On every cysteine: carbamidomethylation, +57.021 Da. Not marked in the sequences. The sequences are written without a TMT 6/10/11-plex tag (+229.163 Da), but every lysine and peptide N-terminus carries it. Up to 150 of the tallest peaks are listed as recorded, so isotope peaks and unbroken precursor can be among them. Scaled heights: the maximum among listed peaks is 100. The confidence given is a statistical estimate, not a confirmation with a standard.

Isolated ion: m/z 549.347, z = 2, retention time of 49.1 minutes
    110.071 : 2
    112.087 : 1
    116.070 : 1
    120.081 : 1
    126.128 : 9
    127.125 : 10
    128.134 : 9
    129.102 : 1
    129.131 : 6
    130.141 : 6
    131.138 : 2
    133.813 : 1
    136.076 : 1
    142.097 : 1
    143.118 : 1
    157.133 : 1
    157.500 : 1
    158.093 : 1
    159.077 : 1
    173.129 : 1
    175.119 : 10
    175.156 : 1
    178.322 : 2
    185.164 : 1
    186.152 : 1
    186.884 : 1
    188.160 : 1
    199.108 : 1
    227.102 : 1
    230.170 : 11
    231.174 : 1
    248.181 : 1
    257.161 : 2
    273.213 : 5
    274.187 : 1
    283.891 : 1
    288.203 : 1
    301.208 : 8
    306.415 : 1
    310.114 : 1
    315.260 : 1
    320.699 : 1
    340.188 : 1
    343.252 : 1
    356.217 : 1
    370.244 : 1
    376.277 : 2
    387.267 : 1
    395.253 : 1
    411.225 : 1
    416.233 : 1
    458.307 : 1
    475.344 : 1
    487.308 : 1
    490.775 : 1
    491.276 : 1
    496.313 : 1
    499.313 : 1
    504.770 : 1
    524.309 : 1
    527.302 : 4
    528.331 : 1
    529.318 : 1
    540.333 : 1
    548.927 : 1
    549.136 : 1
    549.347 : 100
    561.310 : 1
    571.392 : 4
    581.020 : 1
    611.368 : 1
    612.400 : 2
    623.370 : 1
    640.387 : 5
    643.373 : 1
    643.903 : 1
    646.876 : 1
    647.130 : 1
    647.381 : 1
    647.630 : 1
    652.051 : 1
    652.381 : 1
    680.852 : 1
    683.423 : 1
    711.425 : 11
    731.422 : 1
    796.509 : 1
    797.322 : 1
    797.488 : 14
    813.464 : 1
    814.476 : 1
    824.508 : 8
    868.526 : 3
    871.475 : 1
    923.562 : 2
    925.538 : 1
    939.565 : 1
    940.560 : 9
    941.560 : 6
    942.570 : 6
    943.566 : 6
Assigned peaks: 175.119: y1, 274.187: y2, 387.267: y3, 458.307: y4, 571.392: y5, 797.488: y7, 301.208: b1, 527.302: b3, 640.387: b4, 711.425: b5, 824.508: b6, 158.093: y1-17, 257.161: y2-17, 370.244: y3-17, 273.213: a1, 499.313: a3, 796.509: a6, 549.347: precursor^2+, 199.108: int PE-28, 227.102: int PE, 340.188: int PEL, 411.225: int PELA, 524.309: int PELAL, 112.087: Imm-R-17, 230.170: intact tag, 126.128: reporter, 127.125: reporter, 128.134: reporter, 129.131: reporter, 130.141: reporter, 131.138: reporter, 231.174: intact tag isotope
Potential peptides:
1) APELALVR - near certain, 99%
Elemental formula: C47[13C]4H89N12[15N]O13 | Monoisotopic mass: 1096.6807 Da | Bond coverage: 6 of 7 | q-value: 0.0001 | From protein: 1-phosphatidylinositol 4,5-bisphosphate phosphodiesterase delta-3 (PLCD3, Q8N3E9) | Neutral mass: 1096.679 Da

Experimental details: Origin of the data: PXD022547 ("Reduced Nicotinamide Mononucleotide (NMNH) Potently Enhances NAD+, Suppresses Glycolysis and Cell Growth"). The specimen is from Homo sapiens. Sample details: material: cultured cells. Proteolytic enzyme: trypsin. Peptides were fragmented with HCD and the spectra were recorded on Orbitrap Fusion Lumos.